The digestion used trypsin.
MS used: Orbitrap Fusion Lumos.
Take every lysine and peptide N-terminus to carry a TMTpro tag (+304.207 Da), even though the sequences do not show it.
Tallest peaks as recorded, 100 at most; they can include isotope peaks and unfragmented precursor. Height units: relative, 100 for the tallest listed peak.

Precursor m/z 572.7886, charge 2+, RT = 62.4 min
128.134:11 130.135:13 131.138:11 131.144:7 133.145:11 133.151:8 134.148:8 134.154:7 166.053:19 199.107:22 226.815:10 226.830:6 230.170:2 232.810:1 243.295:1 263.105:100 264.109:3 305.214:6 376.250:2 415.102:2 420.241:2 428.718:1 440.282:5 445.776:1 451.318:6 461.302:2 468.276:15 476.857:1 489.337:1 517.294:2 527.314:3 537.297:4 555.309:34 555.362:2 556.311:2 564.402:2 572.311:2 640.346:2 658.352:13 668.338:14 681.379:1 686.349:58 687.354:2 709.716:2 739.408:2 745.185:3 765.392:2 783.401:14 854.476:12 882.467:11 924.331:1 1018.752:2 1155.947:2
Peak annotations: {"166.053": "y(1) +M[Oxidation]", "263.105": "y(2) +P", "468.276": "b(1) +Y", "555.309": "b(2) +S", "686.349": "b(3) +M", "783.401": "b(4) +P", "882.467": "b(5) +V", "199.107": "y(2)-64", "537.297": "b(2)-18", "668.338": "b(3)-18", "765.392": "b(4)-18", "440.282": "a(1)", "527.314": "a(2)", "658.352": "a(3)", "854.476": "a(5)", "305.214": "whole tag", "128.134": "reporter", "130.135": "reporter", "131.138": "reporter", "131.144": "reporter", "133.145": "reporter", "133.151": "reporter", "134.148": "reporter", "134.154": "reporter", "264.109": "y(2) M+1", "556.311": "b(2) M+1", "687.354": "b(3) M+1"}
First choice: YSMPVPM[Oxidation]
Match confidence: 98%
Elemental formula: C45[13C]7H82N8[15N]2O14S2; Mass error: -0.2 ppm; Backbone bonds with an ion: 6 of 6; Observed mass: 1143.563 Da; Termini: one end was not made by the enzyme; Stretches of unproven order: none